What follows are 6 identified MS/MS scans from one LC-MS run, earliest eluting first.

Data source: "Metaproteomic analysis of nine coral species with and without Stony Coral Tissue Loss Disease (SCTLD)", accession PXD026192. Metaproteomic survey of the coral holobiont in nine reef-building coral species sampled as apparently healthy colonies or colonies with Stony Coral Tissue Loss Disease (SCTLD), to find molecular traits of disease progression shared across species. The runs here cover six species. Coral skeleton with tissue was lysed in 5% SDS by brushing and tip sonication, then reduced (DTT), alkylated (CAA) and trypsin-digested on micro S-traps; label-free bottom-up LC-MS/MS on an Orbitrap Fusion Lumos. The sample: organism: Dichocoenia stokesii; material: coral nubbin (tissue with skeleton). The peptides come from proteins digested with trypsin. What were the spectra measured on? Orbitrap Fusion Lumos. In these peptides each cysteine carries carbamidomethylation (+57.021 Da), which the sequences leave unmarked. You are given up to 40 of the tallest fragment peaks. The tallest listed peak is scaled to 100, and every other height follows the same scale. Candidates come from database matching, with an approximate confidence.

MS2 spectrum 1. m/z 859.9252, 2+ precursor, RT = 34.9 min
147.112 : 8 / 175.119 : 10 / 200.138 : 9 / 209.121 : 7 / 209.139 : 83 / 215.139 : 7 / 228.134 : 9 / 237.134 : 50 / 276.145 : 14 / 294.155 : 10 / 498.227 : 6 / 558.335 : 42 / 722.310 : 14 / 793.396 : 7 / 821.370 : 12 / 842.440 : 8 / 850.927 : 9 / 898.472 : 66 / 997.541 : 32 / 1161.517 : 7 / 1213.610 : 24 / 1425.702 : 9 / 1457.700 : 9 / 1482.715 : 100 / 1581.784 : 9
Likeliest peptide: HVGPDTDVPAGDIGVGGR (prob. 0.90)
Mods: none; Chemical formula: C72H115N23O26; Matched intensity: 88%
Peaks accounted for:
147.112 : 8 unassigned / 175.119 : 10 y1 / 200.138 : 9 unassigned / 209.121 : 7 unassigned / 209.139 : 83 a2 / 215.139 : 7 unassigned / 228.134 : 9 unassigned / 237.134 : 50 b2 / 276.145 : 14 b3-H2O / 294.155 : 10 b3 / 498.227 : 6 unassigned / 558.335 : 42 y6 / 722.310 : 14 b7 / 793.396 : 7 unassigned / 821.370 : 12 b8 / 842.440 : 8 unassigned / 850.927 : 9 p-H2O++ / 898.472 : 66 y10 / 997.541 : 32 y11 / 1161.517 : 7 b12 / 1213.610 : 24 y13 / 1425.702 : 9 y15 / 1457.700 : 9 unassigned / 1482.715 : 100 y16 / 1581.784 : 9 y17

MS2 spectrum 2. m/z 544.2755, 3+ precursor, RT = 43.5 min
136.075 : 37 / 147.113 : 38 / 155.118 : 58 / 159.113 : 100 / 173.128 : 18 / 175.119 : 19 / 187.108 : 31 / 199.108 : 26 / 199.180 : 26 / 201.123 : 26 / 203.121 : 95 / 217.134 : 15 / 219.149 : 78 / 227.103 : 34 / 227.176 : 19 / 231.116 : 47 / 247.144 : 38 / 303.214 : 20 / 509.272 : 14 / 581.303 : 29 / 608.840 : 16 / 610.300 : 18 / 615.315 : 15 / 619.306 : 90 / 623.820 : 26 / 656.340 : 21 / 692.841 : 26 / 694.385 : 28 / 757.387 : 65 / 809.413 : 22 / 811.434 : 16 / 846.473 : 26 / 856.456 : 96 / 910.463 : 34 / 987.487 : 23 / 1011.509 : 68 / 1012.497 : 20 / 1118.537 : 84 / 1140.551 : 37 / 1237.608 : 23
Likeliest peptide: VFFPETTDIYDRK (prob. 0.99)
Mods: none; Chemical formula: C76H111N17O23; Matched intensity: 39%
Peaks accounted for:
136.075 : 37 immonium Y / 147.113 : 38 y1 / 155.118 : 58 unassigned / 159.113 : 100 unassigned / 173.128 : 18 unassigned / 175.119 : 19 unassigned / 187.108 : 31 unassigned / 199.108 : 26 unassigned / 199.180 : 26 unassigned / 201.123 : 26 unassigned / 203.121 : 95 unassigned / 217.134 : 15 unassigned / 219.149 : 78 a2 / 227.103 : 34 unassigned / 227.176 : 19 unassigned / 231.116 : 47 unassigned / 247.144 : 38 b2 / 303.214 : 20 y2 / 509.272 : 14 unassigned / 581.303 : 29 y4 / 608.840 : 16 unassigned / 610.300 : 18 y10-H2O++ / 615.315 : 15 unassigned / 619.306 : 90 y10++ / 623.820 : 26 unassigned / 656.340 : 21 unassigned / 692.841 : 26 y11++ / 694.385 : 28 y5 / 757.387 : 65 unassigned / 809.413 : 22 y6 / 811.434 : 16 unassigned / 846.473 : 26 unassigned / 856.456 : 96 unassigned / 910.463 : 34 y7 / 987.487 : 23 unassigned / 1011.509 : 68 y8 / 1012.497 : 20 unassigned / 1118.537 : 84 unassigned / 1140.551 : 37 y9 / 1237.608 : 23 y10

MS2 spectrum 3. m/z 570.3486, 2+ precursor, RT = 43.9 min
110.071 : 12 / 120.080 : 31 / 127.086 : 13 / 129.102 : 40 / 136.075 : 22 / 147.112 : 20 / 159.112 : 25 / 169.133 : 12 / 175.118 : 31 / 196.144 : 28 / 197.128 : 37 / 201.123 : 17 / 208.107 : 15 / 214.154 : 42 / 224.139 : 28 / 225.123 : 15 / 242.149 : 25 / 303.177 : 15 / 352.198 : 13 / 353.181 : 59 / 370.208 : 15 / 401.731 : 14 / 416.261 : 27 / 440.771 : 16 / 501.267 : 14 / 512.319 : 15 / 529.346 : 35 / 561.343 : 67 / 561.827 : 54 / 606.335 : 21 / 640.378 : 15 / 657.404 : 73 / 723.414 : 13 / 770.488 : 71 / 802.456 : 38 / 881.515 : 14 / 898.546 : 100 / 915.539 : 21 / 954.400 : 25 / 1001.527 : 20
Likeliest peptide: QLQIQLLQR (prob. 0.99)
Mods: none; Chemical formula: C50H90N16O14; Matched intensity: 56%
Peaks accounted for:
110.071 : 12 unassigned / 120.080 : 31 unassigned / 127.086 : 13 unassigned / 129.102 : 40 unassigned / 136.075 : 22 unassigned / 147.112 : 20 unassigned / 159.112 : 25 unassigned / 169.133 : 12 unassigned / 175.118 : 31 y1 / 196.144 : 28 unassigned / 197.128 : 37 unassigned / 201.123 : 17 unassigned / 208.107 : 15 unassigned / 214.154 : 42 a2 / 224.139 : 28 b2-H2O / 225.123 : 15 b2-NH3 / 242.149 : 25 b2 / 303.177 : 15 y2 / 352.198 : 13 b3-H2O / 353.181 : 59 b3-NH3 / 370.208 : 15 b3 / 401.731 : 14 unassigned / 416.261 : 27 y3 / 440.771 : 16 unassigned / 501.267 : 14 unassigned / 512.319 : 15 y4-NH3 / 529.346 : 35 y4 / 561.343 : 67 p-H2O++ / 561.827 : 54 unassigned / 606.335 : 21 unassigned / 640.378 : 15 y5-NH3 / 657.404 : 73 y5 / 723.414 : 13 unassigned / 770.488 : 71 y6 / 802.456 : 38 unassigned / 881.515 : 14 y7-NH3 / 898.546 : 100 y7 / 915.539 : 21 unassigned / 954.400 : 25 unassigned / 1001.527 : 20 unassigned

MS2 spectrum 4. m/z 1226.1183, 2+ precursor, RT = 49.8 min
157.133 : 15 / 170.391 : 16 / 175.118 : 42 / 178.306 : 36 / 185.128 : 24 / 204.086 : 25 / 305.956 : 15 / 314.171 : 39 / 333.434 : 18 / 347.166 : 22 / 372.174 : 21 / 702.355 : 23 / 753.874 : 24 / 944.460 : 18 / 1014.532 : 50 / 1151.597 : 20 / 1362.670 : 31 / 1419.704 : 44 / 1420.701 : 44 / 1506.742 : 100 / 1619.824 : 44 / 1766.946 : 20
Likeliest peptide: LAELEEFISGPNHAQIQQVGDR (prob. 0.99)
Mods: none; Chemical formula: C106H167N31O36; Matched intensity: 79%
Peaks accounted for:
157.133 : 15 a2 / 170.391 : 16 unassigned / 175.118 : 42 y1 / 178.306 : 36 unassigned / 185.128 : 24 b2 / 204.086 : 25 unassigned / 305.956 : 15 unassigned / 314.171 : 39 b3 / 333.434 : 18 unassigned / 347.166 : 22 y3 / 372.174 : 21 int. ELE / 702.355 : 23 y6 / 753.874 : 24 y14++ / 944.460 : 18 unassigned / 1014.532 : 50 y9 / 1151.597 : 20 y10 / 1362.670 : 31 y12 / 1419.704 : 44 y13 / 1420.701 : 44 y13 isotope / 1506.742 : 100 y14 / 1619.824 : 44 y15 / 1766.946 : 20 unassigned

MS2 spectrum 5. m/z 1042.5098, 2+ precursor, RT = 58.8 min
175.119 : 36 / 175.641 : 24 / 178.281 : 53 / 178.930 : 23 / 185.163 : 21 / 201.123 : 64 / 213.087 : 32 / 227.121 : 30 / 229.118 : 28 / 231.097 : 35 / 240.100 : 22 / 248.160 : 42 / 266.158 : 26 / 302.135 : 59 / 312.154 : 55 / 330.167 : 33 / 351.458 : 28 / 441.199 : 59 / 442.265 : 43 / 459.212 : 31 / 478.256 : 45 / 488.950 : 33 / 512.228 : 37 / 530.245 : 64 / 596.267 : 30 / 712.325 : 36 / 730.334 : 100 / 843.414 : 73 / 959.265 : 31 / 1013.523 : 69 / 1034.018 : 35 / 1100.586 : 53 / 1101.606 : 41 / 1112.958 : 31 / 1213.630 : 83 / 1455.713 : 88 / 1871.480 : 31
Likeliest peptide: DLTEAVNQAEGIIHDTETK (prob. 0.99)
Mods: none; Chemical formula: C87H142N24O35; Matched intensity: 64%
Peaks accounted for:
175.119 : 36 unassigned / 175.641 : 24 unassigned / 178.281 : 53 unassigned / 178.930 : 23 unassigned / 185.163 : 21 unassigned / 201.123 : 64 a2 / 213.087 : 32 int. TE-H2O / 227.121 : 30 unassigned / 229.118 : 28 b2 / 231.097 : 35 int. TE / 240.100 : 22 unassigned / 248.160 : 42 y2 / 266.158 : 26 unassigned / 302.135 : 59 int. TEA / 312.154 : 55 b3-H2O / 330.167 : 33 b3 / 351.458 : 28 unassigned / 441.199 : 59 b4-H2O / 442.265 : 43 unassigned / 459.212 : 31 b4 / 478.256 : 45 y4 / 488.950 : 33 unassigned / 512.228 : 37 b5-H2O / 530.245 : 64 b5 / 596.267 : 30 unassigned / 712.325 : 36 y6-H2O / 730.334 : 100 y6 / 843.414 : 73 y7 / 959.265 : 31 unassigned / 1013.523 : 69 y9 / 1034.018 : 35 unassigned / 1100.586 : 53 unassigned / 1101.606 : 41 unassigned / 1112.958 : 31 unassigned / 1213.630 : 83 y11 / 1455.713 : 88 y13 / 1871.480 : 31 unassigned

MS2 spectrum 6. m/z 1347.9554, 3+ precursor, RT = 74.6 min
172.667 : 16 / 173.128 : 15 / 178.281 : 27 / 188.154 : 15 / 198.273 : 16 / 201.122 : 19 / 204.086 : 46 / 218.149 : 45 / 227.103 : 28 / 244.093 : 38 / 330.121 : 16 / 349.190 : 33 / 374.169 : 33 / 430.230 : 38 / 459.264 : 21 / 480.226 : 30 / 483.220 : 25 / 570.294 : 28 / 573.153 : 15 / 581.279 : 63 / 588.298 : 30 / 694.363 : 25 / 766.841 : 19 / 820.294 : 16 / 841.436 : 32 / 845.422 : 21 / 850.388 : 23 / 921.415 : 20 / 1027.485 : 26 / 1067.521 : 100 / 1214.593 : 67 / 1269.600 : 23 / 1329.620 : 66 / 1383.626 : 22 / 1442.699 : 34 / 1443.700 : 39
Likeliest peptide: SLGQNPTEAELQDMINEVDADGNGTIDFPEFLTMMAK (prob. 0.90)
Mods: none; Chemical formula: C172H269N43O63S3; Matched intensity: 68%
Peaks accounted for:
172.667 : 16 unassigned / 173.128 : 15 a2 / 178.281 : 27 unassigned / 188.154 : 15 unassigned / 198.273 : 16 unassigned / 201.122 : 19 b2 / 204.086 : 46 unassigned / 218.149 : 45 y2 / 227.103 : 28 int. PE / 244.093 : 38 int. QD / 330.121 : 16 unassigned / 349.190 : 33 y3 / 374.169 : 33 int. FPE / 430.230 : 38 unassigned / 459.264 : 21 unassigned / 480.226 : 30 y4 / 483.220 : 25 b5-NH3 / 570.294 : 28 unassigned / 573.153 : 15 unassigned / 581.279 : 63 y5 / 588.298 : 30 int. PEFLT / 694.363 : 25 y6 / 766.841 : 19 unassigned / 820.294 : 16 unassigned / 841.436 : 32 y7 / 845.422 : 21 unassigned / 850.388 : 23 unassigned / 921.415 : 20 unassigned / 1027.485 : 26 b10 / 1067.521 : 100 y9 / 1214.593 : 67 y10 / 1269.600 : 23 unassigned / 1329.620 : 66 y11 / 1383.626 : 22 b13 / 1442.699 : 34 y12 / 1443.700 : 39 y12 isotope